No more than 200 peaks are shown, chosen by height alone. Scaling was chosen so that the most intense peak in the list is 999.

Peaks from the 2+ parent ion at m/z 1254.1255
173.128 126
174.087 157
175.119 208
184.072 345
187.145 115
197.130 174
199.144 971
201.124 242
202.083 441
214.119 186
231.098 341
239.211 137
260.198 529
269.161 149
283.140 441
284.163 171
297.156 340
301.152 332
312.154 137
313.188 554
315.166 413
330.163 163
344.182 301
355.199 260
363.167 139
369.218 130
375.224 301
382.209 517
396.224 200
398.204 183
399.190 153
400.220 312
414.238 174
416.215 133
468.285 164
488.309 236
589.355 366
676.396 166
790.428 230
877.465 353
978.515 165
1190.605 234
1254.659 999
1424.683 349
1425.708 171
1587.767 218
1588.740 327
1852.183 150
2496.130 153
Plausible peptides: {"VVNSITELYTFM[Oxidation]DTSNSTLDLK": 0.99}
Mods: oxidation on M12
Molecular formula: C109H175N25O40S
Calculated monoisotopic mass: 2506.2149 Da
Precursor neutral mass: 2506.236 Da
Fragment matches:
mz,ion
199.14,b2
260.20,y2
283.14,internal-VNS-H2O
297.16,internal-NSI-H2O
301.15,internal-VNS
313.19,b3
315.17,internal-NSI
344.18,internal-ITE
375.22,y3
382.21,b4-H2O
400.22,b4
414.24,internal-VNSI
416.22,internal-NSIT
488.31,y4
589.36,y5
676.40,y6
790.43,y7
877.47,y8
978.52,y9
1587.77,y14-CH4SO

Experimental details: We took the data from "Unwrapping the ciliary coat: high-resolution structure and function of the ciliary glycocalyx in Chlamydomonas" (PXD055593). Species of origin: Chlamydomonas reinhardtii. Sample details: strain: M32; genotype: wild type; material: isolated cilia. Proteins were digested with trypsin. Fragment spectra were generated by HCD and measured on Q Exactive HF.